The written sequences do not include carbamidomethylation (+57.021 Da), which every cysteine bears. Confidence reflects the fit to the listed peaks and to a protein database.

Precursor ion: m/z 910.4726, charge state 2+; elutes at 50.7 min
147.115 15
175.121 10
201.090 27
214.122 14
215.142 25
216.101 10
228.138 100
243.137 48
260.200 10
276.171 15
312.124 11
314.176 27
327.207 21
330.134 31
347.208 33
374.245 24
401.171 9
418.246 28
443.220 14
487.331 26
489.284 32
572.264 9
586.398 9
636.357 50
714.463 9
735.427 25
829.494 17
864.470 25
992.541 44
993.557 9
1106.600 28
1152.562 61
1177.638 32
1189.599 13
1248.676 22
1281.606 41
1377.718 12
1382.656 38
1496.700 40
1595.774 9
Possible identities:
1. LEAEEAANYDQVLNIK, 0.99
Modifications: none | Elemental formula: C79H126N20O29 | Monoisotopic mass: 1818.9000 Da | Mass error: +16.9 ppm | Intensity explained: 39% | Bond coverage: 13 of 15 | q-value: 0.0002 | Residues the ladder does not order: L1-E2, N8-Y9
Peak assignments: 147.115: y1, 215.142: a2, 243.137: b2, 260.200: y2, 312.124: internal-EAE-18, 314.176: b3, 327.207: internal-VLN, 330.134: internal-EAE, 374.245: y3, 401.171: internal-AEEA, 443.220: b4, 487.331: y4, 572.264: b5, 586.398: y5, 714.463: y6, 829.494: y7, 1106.600: y9, 1177.638: y10, 1248.676: y11, 1377.718: y12

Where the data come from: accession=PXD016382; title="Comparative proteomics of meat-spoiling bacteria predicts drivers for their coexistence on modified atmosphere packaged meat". The sample: material: bacterial cells; medium: meat simulation medium; time: exponential growth phase. Proteins were digested with trypsin. Spectra were recorded on Q Exactive HF-X using HCD fragmentation.